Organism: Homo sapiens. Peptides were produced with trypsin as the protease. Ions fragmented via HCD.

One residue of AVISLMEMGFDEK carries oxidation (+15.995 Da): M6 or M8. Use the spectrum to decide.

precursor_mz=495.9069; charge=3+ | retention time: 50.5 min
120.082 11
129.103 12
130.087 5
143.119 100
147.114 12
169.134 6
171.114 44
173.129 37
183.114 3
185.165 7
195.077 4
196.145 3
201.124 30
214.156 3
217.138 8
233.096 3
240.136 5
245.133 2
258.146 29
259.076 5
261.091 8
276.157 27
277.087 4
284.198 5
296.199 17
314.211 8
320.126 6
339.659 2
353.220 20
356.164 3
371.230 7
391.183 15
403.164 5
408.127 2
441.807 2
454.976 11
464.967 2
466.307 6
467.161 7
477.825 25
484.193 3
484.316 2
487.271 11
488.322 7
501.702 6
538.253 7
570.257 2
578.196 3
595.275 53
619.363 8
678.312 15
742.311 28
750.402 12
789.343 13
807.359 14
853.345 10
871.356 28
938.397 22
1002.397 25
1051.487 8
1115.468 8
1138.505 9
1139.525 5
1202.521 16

The modified site is M8, giving AVISLMEM(ox)GFDEK. y(6) at 742.311 and y(7) at 871.356: consistent with M8, not with M6.

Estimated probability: 99%
Matched peaks:
m/z 120.08: F immonium
m/z 129.10: y(1)-H2O
m/z 130.09: y(1)-NH3
m/z 143.12: a(2)
m/z 147.11: y(1)
m/z 171.11: b(2)
m/z 173.13: IS-CO internal
m/z 183.11: IS-H2O internal
m/z 201.12: IS internal
m/z 217.14: LM-CO internal
m/z 233.10: ME-CO internal
m/z 245.13: LM internal
m/z 258.15: y(2)-H2O
m/z 259.08: EM(ox)-H2O internal
m/z 261.09: ME internal
m/z 276.16: y(2)
m/z 277.09: EM(ox) internal
m/z 284.20: b(3)
m/z 296.20: ISL-H2O internal
m/z 314.21: ISL internal
m/z 320.13: GFD internal
m/z 353.22: b(4)-H2O
m/z 371.23: b(4)
m/z 391.18: y(3)
m/z 408.13: MEM(ox) internal
m/z 466.31: b(5)-H2O
m/z 467.16: M(ox)GFD internal
m/z 484.32: b(5)
m/z 501.70: y(8)++
m/z 538.25: y(4)
m/z 595.28: y(5)
m/z 678.31: y(6)-CH4SO
m/z 742.31: y(6)
m/z 807.36: y(7)-CH4SO
m/z 853.35: y(7)-H2O
m/z 871.36: y(7)
m/z 938.40: y(8)-CH4SO
m/z 1002.40: y(8)
m/z 1051.49: y(9)-CH4SO
m/z 1202.52: y(10)